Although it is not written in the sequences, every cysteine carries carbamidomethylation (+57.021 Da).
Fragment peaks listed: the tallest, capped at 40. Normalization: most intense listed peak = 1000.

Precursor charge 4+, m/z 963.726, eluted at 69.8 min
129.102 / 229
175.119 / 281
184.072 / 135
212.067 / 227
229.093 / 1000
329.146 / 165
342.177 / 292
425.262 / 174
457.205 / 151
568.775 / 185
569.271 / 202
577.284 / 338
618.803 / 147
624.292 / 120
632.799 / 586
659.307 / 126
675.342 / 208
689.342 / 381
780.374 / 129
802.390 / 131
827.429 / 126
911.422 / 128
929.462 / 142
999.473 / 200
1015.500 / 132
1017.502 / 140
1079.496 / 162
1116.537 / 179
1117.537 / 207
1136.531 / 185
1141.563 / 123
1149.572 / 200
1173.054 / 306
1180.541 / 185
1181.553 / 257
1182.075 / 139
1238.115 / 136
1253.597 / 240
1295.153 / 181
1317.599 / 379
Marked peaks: 175.119 y1 +R | 425.262 y3 +HI | 802.390 y6 +TM[Oxidation]E | 1079.496 y8 +NY | 1180.541 y9 +T | 1317.599 y10 +H | 659.307 y10++ | 780.374 y12++ +NK | 911.422 y14++ +FD | 1017.502 y16++ +LV | 1117.537 y18++ +EA | 1238.115 y20++ +IQ | 229.093 b2 +NN | 342.177 b3 +I | 457.205 b4 +D | 827.429 b7 +KLE | 999.473 b9 +GD | 1136.531 b10 +H | 568.775 b10++ | 632.799 b11++ +Q | 689.342 b12++ +L | 1015.500 y8-CH4SO | 1116.537 y9-CH4SO | 1253.597 y10-CH4SO | 1173.054 y19-NH3++ | 212.067 b2-NH3 | 624.292 b11-NH3++ | 329.146 int QEA | 1181.553 y9 isotope
Matches:
1. NNIDKLEGDHQLIQEALVFDNKHTNYTM[Oxidation]EHIR 99%
Modifications: oxidation on M28; Chemical formula: C166H259N49O55S; Bonds covered: 18 of 31; Taxon: Homo sapiens; Order not shown by the fragments: K5-E7, G8-D9, I13-Q14, E15-A16, L17-V18, F19-D20, N21-K22, N25-Y26, T27-E29, H30-I31

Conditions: Species sampled: Homo sapiens. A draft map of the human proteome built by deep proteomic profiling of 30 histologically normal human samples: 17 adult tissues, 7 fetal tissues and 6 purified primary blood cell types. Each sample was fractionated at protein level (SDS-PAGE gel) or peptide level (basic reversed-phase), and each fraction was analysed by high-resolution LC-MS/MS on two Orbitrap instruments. The sample: clinical group: histologically normal; time: fetal; material: heart; extract: basic reversed-phase peptide fractionation; method: basic reversed-phase fractionation, LTQ Orbitrap Elite; fraction: 04. Digestion was done with trypsin. Ion dissociation was performed by HCD.